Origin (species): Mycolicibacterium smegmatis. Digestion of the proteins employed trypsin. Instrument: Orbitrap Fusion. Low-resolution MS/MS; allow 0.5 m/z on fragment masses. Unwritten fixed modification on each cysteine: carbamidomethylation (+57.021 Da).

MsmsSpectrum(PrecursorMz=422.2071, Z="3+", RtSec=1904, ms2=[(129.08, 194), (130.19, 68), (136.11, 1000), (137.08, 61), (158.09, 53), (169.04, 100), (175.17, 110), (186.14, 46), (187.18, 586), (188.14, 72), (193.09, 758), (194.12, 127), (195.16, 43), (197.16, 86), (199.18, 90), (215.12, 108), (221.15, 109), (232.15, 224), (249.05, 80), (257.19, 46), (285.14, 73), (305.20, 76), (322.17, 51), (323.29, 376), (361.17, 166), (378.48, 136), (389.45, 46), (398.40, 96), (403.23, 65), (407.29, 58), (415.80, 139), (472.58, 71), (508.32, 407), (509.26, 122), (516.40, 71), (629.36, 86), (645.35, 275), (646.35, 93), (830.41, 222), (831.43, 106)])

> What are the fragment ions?
- 175.17: y1 +R
- 232.15: y2 +G
- 361.17: y3 +E
- 508.32: y4 +F
- 645.35: y5 +H
- 323.29: y5++
- 830.41: y7 +GQ
- 415.80: y7++
- 403.23: y10+++ +YTL
- 221.15: b2 +GY
- 322.17: b3 +T
- 158.09: y1-NH3
- 215.12: y2-NH3
- 193.09: a2
- 136.11: Y immonium
- 509.26: y4 isotope
- 646.35: y5 isotope
- 831.43: y7 isotope

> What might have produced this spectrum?
GYTLGQHFEGR - confident, 99%

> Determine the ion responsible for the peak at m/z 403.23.
That peak, m/z 403.23, is y10+++: the last 10 residues (YTLGQHFEGR), charge 3+.

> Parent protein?
Pyruvate dehydrogenase E1 component (aceE, A0R0B0), residues 423 to 433.

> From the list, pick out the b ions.
b2 and b3.

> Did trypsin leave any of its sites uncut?
No.